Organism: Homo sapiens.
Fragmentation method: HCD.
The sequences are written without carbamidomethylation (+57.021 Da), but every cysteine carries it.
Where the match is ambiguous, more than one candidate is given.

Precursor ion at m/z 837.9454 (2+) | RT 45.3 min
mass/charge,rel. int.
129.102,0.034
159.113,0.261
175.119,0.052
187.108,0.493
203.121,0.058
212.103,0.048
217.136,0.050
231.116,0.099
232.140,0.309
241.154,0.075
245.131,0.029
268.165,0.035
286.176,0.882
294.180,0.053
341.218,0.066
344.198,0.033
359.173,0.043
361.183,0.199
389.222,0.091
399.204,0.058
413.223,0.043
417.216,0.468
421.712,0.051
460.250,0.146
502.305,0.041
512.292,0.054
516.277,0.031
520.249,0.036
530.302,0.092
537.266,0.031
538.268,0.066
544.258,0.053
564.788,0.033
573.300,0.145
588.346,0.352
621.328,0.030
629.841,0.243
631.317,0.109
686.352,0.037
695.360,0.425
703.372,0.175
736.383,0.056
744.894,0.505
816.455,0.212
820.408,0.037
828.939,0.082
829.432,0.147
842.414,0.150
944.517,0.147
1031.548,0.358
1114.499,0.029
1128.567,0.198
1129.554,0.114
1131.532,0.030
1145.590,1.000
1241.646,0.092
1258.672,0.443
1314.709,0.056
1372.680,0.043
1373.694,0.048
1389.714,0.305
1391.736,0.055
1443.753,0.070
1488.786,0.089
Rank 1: SVVMINSQLDKVEGR
P(correct): 99%
Other contenders: none in contention
Mods: none
Matched intensity: 91%
Protein: Acyl-coenzyme A thioesterase THEM4 (THEM4, Q5T1C6)
Location: 192-206
Species: Homo sapiens
Interpreted peaks:
- y1, 175.119
- y2, 232.140
- y3, 361.183
- y4, 460.250
- y5, 588.346
- y6, 703.372
- y7, 816.455
- y8, 944.517
- y9, 1031.548
- y9^2+, 516.277
- y10, 1145.590
- y10^2+, 573.300
- y11, 1258.672
- y11^2+, 629.841
- y12, 1389.714
- y12^2+, 695.360
- y13, 1488.786
- y13^2+, 744.894
- b2, 187.108
- b3, 286.176
- b4, 417.216
- b5, 530.302
- b12, 1314.709
- b13, 1443.753
- y6-NH3, 686.352
- y10-NH3, 1128.567
- y10-NH3^2+, 564.788
- y11-NH3, 1241.646
- y11-NH3^2+, 621.328
- y12-NH3, 1372.680
- y13-NH3^2+, 736.383
- b3-H2O, 268.165
- b4-H2O, 399.204
- b5-H2O, 512.292
- b8-NH3, 842.414
- a2, 159.113
- a4, 389.222
- a5, 502.305
- precursor-H2O^2+, 828.939
- precursor-NH3^2+, 829.432
- internal VM-CO, 203.121
- internal MI-CO, 217.136
- internal VM, 231.116
- internal MI, 245.131
- internal VMI, 344.198
- internal MIN, 359.173
- y12-NH3 isotope, 1373.694